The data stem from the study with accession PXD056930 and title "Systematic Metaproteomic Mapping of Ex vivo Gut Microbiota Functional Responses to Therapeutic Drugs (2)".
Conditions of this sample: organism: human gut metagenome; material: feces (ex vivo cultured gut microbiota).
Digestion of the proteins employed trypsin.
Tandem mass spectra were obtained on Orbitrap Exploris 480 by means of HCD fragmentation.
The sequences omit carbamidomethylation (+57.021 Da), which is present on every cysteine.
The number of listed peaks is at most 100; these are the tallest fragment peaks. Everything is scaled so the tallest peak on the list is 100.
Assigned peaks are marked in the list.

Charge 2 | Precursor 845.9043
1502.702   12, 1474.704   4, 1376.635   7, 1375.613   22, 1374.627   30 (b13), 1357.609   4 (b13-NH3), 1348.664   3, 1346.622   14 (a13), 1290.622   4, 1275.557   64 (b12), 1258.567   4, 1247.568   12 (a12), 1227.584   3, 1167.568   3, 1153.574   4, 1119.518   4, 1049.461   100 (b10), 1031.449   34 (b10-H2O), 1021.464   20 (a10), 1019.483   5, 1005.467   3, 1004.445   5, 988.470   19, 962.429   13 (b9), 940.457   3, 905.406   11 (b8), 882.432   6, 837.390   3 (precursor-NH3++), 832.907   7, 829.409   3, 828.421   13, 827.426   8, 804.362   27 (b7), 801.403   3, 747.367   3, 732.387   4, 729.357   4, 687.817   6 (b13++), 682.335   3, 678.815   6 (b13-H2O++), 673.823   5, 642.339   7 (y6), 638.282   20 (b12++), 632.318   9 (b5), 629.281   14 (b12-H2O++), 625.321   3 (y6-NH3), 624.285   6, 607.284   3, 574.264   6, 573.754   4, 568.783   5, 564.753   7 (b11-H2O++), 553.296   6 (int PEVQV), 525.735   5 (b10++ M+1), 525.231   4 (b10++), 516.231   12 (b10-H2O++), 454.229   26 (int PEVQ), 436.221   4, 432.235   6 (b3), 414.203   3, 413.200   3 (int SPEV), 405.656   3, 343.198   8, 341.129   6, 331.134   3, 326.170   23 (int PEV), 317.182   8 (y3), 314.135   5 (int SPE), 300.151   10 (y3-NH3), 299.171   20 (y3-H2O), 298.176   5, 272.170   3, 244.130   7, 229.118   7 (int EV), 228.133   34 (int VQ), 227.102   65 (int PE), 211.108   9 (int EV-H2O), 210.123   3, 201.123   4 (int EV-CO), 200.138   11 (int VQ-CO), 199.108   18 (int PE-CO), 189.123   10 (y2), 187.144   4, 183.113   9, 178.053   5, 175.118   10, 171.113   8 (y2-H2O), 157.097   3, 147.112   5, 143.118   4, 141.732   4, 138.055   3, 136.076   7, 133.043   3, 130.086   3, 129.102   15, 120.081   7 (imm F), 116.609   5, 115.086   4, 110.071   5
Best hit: FQRAEGDTGSPEVQVA
Estimated confidence: almost certain
Modifications: none
Elemental formula: C71H111N21O27
Precursor error: -1.1 ppm
Bond coverage: 9 of 15
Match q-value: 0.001
Cleavage: one end was not made by the enzyme
Order not shown by the fragments: F1-R3, A4-E5, G6-D7, P11-E12, V15-A16